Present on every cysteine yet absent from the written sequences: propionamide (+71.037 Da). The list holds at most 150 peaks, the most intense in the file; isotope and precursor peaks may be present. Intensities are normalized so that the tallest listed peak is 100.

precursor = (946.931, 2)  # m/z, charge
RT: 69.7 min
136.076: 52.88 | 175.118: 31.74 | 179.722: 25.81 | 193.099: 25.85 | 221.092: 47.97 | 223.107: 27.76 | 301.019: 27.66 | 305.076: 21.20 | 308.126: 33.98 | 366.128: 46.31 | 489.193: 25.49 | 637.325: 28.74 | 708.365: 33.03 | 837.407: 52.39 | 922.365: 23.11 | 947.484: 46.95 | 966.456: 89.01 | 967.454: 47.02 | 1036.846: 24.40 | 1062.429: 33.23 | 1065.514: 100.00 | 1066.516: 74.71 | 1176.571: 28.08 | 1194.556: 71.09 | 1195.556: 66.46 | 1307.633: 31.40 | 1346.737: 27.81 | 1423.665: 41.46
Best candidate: GYSYDLEVEEAYDLAR
Confidence: almost certain
Modifications: none; Elemental formula: C84H121N19O31; Theoretical neutral mass: 1891.8476 Da; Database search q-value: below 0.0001; Protein: Proteasome subunit beta type-5 (PSMB5, Q32KL2); Protein positions: 201-216; Organism: Bos taurus
Identified fragments: 136.076 is immonium Y | 175.118 is y1 | 193.099 is a2 | 221.092 is b2 | 308.126 is b3 | 366.128 is int. SYD | 637.325 is y5 | 708.365 is y6 | 837.407 is y7 | 966.456 is y8 | 967.454 is y8 iso1 | 1065.514 is y9 | 1066.516 is y9 iso1 | 1176.571 is y10-18 | 1194.556 is y10 | 1195.556 is y10 iso1 | 1307.633 is y11

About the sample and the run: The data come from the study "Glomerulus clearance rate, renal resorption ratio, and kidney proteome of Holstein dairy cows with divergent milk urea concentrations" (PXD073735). Species of origin: Bos taurus. Experimental condition: strain: German Holstein; material: kidney cortex and medulla; medium: total mixed ration, 15% crude protein. The protease used was trypsin. Mass spectrometer used: Q Exactive HF.